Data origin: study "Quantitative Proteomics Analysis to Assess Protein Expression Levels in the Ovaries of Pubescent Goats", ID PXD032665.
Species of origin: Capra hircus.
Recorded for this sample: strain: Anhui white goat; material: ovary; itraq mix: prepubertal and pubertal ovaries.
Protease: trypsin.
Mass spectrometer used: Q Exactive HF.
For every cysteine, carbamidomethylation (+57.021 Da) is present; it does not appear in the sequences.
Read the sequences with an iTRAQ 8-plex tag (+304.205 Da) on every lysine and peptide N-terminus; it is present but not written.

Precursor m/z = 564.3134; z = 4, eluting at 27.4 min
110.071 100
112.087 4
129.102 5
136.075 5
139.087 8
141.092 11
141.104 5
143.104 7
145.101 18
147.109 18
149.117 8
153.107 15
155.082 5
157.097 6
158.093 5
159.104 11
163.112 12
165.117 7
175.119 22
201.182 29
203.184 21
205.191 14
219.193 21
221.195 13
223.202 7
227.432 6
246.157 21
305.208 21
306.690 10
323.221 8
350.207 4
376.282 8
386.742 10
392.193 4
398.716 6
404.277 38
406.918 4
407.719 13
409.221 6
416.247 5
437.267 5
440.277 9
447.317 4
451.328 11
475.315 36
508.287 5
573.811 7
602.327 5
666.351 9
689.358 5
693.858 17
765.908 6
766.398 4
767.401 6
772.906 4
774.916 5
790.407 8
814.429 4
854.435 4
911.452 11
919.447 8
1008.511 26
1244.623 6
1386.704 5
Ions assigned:
175.119 → y1 +R
409.221 → y3 +SF
508.287 → y4 +V
666.351 → y6 +SA
767.401 → y7 +T
854.435 → y8 +S
911.452 → y9 +G
1008.511 → y10 +P
404.277 → b1 +V
475.315 → b2 +A
306.690 → b3^2 +H
350.207 → b4^2 +S
814.429 → b5 +D
407.719 → b5^2
416.247 → b6^3 +K
158.093 → y1-17
392.193 → y3-17
398.716 → b5-18^2
376.282 → a1
447.317 → a2
155.082 → int PG
110.071 → H immonium
112.087 → R-17 immonium
Peptide candidates: {"VAHSDKPGSTSAVSFR": 0.99}
Modifications: only the fixed ones
Formula: C84[13C]14H160N28[15N]2O30
Calculated monoisotopic mass: 2253.2327 Da
Explained intensity: 45%
Bond coverage: 13 of 15
Order taken from the database: S11-A12, S14-F15